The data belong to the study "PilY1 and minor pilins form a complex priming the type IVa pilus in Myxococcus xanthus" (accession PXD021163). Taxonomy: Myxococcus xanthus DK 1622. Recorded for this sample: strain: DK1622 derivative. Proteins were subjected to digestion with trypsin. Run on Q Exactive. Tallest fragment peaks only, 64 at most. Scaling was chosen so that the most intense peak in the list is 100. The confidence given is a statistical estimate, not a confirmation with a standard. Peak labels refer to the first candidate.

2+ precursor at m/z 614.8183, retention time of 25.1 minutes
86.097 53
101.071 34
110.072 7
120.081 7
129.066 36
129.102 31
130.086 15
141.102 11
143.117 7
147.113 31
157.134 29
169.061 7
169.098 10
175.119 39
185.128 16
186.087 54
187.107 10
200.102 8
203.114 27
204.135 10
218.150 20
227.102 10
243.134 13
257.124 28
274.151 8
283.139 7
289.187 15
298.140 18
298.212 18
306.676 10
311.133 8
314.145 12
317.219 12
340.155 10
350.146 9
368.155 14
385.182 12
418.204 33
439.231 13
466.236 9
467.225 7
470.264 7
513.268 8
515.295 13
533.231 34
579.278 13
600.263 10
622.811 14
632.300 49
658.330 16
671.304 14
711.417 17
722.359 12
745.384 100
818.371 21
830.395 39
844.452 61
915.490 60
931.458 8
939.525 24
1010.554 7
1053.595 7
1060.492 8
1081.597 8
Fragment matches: 175.119 y1, 418.204 y3, 533.231 y4, 632.300 y5, 745.384 y6, 844.452 y7, 915.490 y8, 129.066 b2, 186.087 b3, 314.145 b4, 385.182 b5, 513.268 y9-H2O²⁺, 368.155 b5-NH3, 466.236 b6-H2O, 467.225 b6-NH3, 101.071 a2, 200.102 internal QA, 257.124 internal AGQ, 86.097 L/I immonium
Proposed peptide: GAGQAVLVDQDR (confidence 99%)
Formula: C50H85N17O19 | From protein: Methyltransferase (MXAN_3384, Q1D6Z2) | Residues: 65-76 | Taxon: Myxococcus xanthus | Order taken from the database: G1-A2, Q10-D11
Likely interfering peptide: RVTSAPVLDAAK, charge 2, m/z 614.36; its peaks: 147.113 y1, 218.150 y2, 289.187 y3, 515.295 b5, 711.417 b7, 939.525 b9, 1081.597 b11